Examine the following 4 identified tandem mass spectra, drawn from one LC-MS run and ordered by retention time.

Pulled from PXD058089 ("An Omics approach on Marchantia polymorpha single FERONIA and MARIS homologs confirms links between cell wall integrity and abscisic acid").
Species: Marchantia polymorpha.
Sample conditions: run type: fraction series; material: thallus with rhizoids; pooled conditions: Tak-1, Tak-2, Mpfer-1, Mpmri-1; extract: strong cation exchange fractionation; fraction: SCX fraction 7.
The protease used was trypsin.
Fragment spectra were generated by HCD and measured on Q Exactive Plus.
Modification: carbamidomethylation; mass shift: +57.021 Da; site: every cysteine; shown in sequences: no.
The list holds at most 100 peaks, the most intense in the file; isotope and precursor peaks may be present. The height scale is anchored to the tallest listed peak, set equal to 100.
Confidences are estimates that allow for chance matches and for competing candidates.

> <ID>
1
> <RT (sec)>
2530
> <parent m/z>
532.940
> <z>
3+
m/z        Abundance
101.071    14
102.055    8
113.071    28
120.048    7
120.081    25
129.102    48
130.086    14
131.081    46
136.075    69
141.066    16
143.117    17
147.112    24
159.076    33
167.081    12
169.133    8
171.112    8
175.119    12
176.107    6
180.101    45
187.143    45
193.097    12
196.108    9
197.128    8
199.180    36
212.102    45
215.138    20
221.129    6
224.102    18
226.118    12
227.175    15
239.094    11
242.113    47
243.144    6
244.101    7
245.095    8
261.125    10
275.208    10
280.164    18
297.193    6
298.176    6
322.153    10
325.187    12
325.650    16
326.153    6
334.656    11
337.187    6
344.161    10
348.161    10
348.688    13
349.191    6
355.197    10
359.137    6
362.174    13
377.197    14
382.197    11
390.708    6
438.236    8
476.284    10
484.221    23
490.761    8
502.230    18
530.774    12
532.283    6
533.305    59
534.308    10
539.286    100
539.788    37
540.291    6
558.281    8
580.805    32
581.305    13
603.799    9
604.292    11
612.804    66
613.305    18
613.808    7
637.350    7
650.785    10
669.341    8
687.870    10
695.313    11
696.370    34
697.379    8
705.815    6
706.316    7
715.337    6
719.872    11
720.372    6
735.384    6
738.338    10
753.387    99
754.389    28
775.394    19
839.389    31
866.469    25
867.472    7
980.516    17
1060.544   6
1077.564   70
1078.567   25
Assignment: GTTLM[Oxidation]PNIGYGSNKK (high, 99%)
PTMs: oxidation on M5
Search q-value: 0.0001
Precursor neutral mass: 1595.798 Da
Peak identities: 129.102 = y1-H2O, 130.086 = y1-NH3, 131.081 = a2, 136.075 = imm(Y), 141.066 = b2-H2O, 143.117 = int(IG-CO), 147.112 = y1, 159.076 = b2, 171.112 = int(IG), 187.143 = int(TL-CO), 197.128 = int(TL-H2O), 212.102 = int(PN), 215.138 = int(TL), 242.113 = b3-H2O, 243.144 = int(NK), 245.095 = int(M[Oxidation]P), 261.125 = int(LM[Oxidation]), 275.208 = y2, 325.187 = int(PNI), 344.161 = int(TLM[Oxidation]-H2O), 348.688 = y6²⁺, 349.191 = y6²⁺+i, 355.197 = b4-H2O, 359.137 = int(M[Oxidation]PN), 362.174 = int(TLM[Oxidation]), 377.197 = y7²⁺, 476.284 = y4, 490.761 = y9²⁺, 502.230 = b5-H2O, 530.774 = y10-NH3²⁺, 539.286 = y10²⁺, 539.788 = y10²⁺+i, 540.291 = y10²⁺+2i, 580.805 = y11-CH4SO²⁺, 581.305 = y11-CH4SO²⁺+i, 603.799 = y11-H2O²⁺, 604.292 = y11-NH3²⁺, 612.804 = y11²⁺, 613.305 = y11²⁺+i, 613.808 = y11²⁺+2i, 637.350 = y12-CH4SO²⁺, 669.341 = y12²⁺, 687.870 = y13-CH4SO²⁺, 696.370 = y6, 697.379 = y6+i, 719.872 = y13²⁺, 720.372 = y13²⁺+i, 735.384 = y7-H2O, 753.387 = y7, 754.389 = y7+i, 866.469 = y8, 867.472 = y8+i, 980.516 = y9, 1060.544 = y10-NH3, 1077.564 = y10, 1078.567 = y10+i

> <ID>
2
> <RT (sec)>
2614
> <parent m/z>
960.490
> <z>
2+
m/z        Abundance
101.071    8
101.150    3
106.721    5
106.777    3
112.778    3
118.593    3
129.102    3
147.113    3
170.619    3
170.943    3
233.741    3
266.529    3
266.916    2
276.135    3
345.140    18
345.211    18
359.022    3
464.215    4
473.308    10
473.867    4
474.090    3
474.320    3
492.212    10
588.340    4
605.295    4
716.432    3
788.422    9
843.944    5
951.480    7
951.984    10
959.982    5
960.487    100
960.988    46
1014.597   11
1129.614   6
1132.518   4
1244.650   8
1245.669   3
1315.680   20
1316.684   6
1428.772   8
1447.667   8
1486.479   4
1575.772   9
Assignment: SEQFLADDGQIKDKPTK (high, 99%)
PTMs: none
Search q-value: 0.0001
Precursor neutral mass: 1918.965 Da
Peak identities: 101.071 = imm(Q), 129.102 = y1-H2O, 147.113 = y1, 276.135 = int(QF), 345.140 = b3, 345.211 = y3, 464.215 = a4, 473.308 = y4, 492.212 = b4, 588.340 = y5, 605.295 = b5, 716.432 = y6, 788.422 = y14²⁺, 843.944 = y15-NH3²⁺, 951.480 = precursor-H2O²⁺, 951.984 = precursor-NH3²⁺, 960.487 = precursor²⁺, 960.988 = precursor²⁺+i, 1014.597 = y9, 1129.614 = y10, 1244.650 = y11, 1315.680 = y12, 1316.684 = y12+i, 1428.772 = y13, 1447.667 = b13, 1575.772 = b14

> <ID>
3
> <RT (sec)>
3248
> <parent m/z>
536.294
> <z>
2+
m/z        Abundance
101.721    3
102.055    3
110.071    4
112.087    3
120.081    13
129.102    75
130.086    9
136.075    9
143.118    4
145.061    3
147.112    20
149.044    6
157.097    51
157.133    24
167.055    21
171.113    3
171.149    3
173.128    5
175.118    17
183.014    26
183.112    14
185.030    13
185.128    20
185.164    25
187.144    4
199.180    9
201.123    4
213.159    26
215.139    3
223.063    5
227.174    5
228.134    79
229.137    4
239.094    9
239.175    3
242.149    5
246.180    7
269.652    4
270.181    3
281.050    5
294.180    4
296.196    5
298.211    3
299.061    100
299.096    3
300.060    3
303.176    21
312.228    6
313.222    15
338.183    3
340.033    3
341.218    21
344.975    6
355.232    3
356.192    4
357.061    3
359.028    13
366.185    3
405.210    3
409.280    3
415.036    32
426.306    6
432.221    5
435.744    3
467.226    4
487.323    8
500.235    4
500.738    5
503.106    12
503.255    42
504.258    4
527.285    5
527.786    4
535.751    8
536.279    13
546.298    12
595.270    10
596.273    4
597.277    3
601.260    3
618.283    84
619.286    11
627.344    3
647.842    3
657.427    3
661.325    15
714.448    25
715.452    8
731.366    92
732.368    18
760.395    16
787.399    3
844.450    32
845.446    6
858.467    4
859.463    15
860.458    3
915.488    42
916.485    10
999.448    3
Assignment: GVALLDAEQR (high, 99%)
PTMs: none
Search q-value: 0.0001
Precursor neutral mass: 1070.573 Da
Peak identities: 102.055 = imm(E), 112.087 = imm(R-NH3), 129.102 = a2, 143.118 = int(VA-CO), 157.097 = b2, 157.133 = int(AL-CO), 171.113 = int(VA), 175.118 = y1, 185.128 = int(AL), 199.180 = int(LL-CO), 227.174 = int(LL), 228.134 = b3, 229.137 = b3+i, 298.211 = int(ALL), 303.176 = y2, 313.222 = a4, 341.218 = b4, 366.185 = y6²⁺, 432.221 = y3, 503.255 = y4, 504.258 = y4+i, 527.285 = precursor-H2O²⁺, 527.786 = precursor-H2O²⁺+i, 601.260 = y5-NH3, 618.283 = y5, 619.286 = y5+i, 731.366 = y6, 732.368 = y6+i, 844.450 = y7, 845.446 = y7+i, 915.488 = y8, 916.485 = y8+i

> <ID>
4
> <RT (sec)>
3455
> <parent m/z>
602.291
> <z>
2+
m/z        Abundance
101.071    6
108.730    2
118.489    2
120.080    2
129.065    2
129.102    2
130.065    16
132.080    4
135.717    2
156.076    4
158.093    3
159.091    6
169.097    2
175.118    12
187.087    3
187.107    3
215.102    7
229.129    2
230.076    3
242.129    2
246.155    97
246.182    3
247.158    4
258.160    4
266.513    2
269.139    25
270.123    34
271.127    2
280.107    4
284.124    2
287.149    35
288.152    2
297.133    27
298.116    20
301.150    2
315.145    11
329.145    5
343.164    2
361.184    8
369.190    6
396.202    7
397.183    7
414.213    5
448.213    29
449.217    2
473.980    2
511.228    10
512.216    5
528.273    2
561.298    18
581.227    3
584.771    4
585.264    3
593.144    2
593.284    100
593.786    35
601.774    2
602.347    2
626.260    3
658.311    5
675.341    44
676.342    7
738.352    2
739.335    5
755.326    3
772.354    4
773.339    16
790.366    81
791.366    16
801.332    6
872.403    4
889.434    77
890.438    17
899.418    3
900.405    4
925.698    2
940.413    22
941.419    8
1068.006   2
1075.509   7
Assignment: QWVDNLSDAR (high, 99%)
PTMs: none
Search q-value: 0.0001
Precursor neutral mass: 1202.567 Da
Peak identities: 101.071 = a1, 158.093 = y1-NH3, 159.091 = imm(W), 175.118 = y1, 187.107 = int(VD-CO), 215.102 = int(VD), 229.129 = y2-NH3, 230.076 = int(DN), 246.155 = y2, 247.158 = y2+i, 287.149 = a2, 288.152 = a2+i, 297.133 = b2-H2O, 298.116 = b2-NH3, 315.145 = b2, 329.145 = int(VDN), 361.184 = y3, 396.202 = b3-H2O, 397.183 = b3-NH3, 414.213 = b3, 448.213 = y4, 449.217 = y4+i, 511.228 = b4-H2O, 512.216 = b4-NH3, 561.298 = y5, 593.284 = precursor-H2O²⁺, 593.786 = precursor-H2O²⁺+i, 626.260 = b5-NH3, 658.311 = y6-NH3, 675.341 = y6, 676.342 = y6+i, 738.352 = b6-H2O, 739.335 = b6-NH3, 772.354 = y7-H2O, 773.339 = y7-NH3, 790.366 = y7, 791.366 = y7+i, 872.403 = y8-NH3, 889.434 = y8, 890.438 = y8+i, 940.413 = b8-H2O, 941.419 = b8-H2O+i, 1075.509 = y9